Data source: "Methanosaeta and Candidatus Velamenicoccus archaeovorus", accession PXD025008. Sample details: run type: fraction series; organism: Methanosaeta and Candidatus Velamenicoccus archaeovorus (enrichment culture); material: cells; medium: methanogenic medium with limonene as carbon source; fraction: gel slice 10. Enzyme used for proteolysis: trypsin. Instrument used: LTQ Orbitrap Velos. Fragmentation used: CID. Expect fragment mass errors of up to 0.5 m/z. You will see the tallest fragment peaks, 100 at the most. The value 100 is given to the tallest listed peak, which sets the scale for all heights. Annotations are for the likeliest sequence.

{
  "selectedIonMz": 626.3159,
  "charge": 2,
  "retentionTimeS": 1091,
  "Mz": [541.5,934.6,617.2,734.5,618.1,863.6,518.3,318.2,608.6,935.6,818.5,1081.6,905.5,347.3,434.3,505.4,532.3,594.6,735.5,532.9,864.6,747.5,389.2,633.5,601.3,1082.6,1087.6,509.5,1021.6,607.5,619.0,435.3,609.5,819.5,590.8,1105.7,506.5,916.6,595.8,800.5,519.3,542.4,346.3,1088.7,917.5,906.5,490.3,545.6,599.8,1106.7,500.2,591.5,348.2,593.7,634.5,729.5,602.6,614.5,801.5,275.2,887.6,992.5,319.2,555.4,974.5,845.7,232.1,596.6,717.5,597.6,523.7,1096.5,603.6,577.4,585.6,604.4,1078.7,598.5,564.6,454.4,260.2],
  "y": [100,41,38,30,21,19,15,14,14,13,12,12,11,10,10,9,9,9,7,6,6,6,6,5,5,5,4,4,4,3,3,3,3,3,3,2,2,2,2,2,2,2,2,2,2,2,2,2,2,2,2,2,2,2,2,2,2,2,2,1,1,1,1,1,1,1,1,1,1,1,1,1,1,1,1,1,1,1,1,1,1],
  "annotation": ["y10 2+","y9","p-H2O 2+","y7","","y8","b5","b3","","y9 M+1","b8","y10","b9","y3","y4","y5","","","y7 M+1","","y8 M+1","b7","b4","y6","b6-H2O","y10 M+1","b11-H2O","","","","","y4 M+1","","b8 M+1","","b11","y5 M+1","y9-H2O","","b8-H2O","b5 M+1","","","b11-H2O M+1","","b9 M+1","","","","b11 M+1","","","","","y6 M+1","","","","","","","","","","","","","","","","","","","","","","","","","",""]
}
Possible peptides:
1) AVM[Oxidation]AETQASSLK [very high]
Elemental formula: C51H90N14O20S; Monoisotopic mass: 1250.6177 Da; Precursor mass error: -0.3 ppm; Intensity explained: 75%; Bond coverage: 9 of 11; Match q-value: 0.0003; Observed mass: 1250.617 Da; Order not shown by the fragments: A1-V2, S10-L11